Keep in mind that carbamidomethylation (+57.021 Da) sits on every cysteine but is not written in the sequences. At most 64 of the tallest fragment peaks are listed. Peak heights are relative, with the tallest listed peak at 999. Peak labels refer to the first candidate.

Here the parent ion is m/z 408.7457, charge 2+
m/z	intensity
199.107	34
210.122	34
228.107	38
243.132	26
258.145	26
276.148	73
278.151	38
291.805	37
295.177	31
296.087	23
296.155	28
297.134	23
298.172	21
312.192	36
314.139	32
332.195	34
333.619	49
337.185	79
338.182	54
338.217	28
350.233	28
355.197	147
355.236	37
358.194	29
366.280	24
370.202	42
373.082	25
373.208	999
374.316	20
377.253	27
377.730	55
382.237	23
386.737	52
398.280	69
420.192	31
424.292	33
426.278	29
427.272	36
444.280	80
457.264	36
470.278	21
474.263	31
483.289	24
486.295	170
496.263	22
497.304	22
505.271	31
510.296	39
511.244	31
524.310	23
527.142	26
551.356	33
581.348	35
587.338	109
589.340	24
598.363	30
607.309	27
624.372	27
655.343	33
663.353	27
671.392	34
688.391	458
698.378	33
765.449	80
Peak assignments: 258.145 [y2-H2O], 312.192 [TLP internal], 355.197 [y3-H2O], 373.208 [y3], 444.280 [b4], 486.295 [y4], 524.310 [b5-NH3], 587.338 [y5], 688.391 [y6]
Candidate: KTTLPEK (98%)
Modified residues: none; Elemental formula: C36H65N9O12; Monoisotopic mass: 815.4753 Da; Precursor error: +1.9 ppm; Matched intensity: 52%; Bonds covered: 4 of 6; Species: Caulobacter vibrioides; Observed mass: 815.477 Da

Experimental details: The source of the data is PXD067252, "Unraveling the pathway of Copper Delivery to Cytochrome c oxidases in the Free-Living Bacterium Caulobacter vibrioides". The sample was taken from Caulobacter vibrioides NA1000. Experimental condition: strain: NA1000; material: whole cells. Digested with trypsin. Spectra from timsTOF Pro.